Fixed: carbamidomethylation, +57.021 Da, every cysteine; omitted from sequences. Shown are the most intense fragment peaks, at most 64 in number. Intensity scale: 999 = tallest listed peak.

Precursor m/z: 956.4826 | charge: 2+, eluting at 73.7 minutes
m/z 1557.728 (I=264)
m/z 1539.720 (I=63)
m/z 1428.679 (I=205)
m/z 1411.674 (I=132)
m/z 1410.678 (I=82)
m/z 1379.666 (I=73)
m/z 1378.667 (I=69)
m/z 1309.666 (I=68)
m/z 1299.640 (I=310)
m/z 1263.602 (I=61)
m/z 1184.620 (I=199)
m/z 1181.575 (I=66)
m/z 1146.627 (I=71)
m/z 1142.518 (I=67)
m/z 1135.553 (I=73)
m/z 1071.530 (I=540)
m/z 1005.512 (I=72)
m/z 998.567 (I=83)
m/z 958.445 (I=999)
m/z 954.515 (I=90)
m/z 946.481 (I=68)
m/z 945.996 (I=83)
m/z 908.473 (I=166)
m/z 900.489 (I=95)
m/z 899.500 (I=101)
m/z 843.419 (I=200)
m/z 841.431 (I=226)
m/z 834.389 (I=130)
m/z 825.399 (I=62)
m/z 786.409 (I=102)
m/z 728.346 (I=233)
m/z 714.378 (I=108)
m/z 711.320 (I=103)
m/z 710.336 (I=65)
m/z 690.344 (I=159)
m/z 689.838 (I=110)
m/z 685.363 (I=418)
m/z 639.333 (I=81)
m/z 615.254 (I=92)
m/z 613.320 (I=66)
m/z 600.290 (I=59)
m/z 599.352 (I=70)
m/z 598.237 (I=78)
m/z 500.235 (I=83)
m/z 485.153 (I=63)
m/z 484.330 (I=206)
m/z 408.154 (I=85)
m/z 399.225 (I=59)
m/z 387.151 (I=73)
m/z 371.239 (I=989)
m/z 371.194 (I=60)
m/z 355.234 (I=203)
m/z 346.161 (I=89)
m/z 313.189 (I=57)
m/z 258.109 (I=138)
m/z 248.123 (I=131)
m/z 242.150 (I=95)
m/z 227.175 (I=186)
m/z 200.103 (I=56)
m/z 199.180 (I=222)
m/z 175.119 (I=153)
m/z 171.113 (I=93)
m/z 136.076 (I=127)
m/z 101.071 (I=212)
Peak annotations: 175.12 y(1), 371.24 y(3), 484.33 y(4), 599.35 y(5), 714.38 y(6), 843.42 y(7), 958.45 y(8), 1071.53 y(9), 1184.62 y(10), 1299.64 y(11), 1428.68 y(12), 1557.73 y(13), 227.18 b(2), 355.23 b(3), 613.32 b(5), 728.35 b(6), 841.43 b(7), 954.52 b(8), 1410.68 y(12)-H2O, 1411.67 y(12)-NH3, 1539.72 y(13)-H2O, 834.39 y(14)-H2O 2+, 710.34 b(6)-H2O, 711.32 b(6)-NH3, 199.18 a(2), 242.15 LQ internal, 258.11 QE internal, 371.19 LQE internal, 387.15 QEE internal, 500.24 LQEE internal, 101.07 immonium Q
Sequences that fit:
- ILQEEDLIDEDDIPVR | secure
Mods: none; Formula: C82H134N20O32; Theoretical neutral mass: 1910.9473 Da; Error: +1.7 ppm; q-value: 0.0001; Neutral mass: 1910.951 Da; Order not shown by the fragments: P14-V15

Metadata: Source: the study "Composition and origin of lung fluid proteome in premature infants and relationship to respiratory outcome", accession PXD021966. The origin of the sample is Homo sapiens. Experimental condition: material: tracheal aspirate; clinical group: intubated premature infant with lung injury. Proteolysis: trypsin. The mass spectrometer used was Q Exactive, with HCD as the fragmentation method.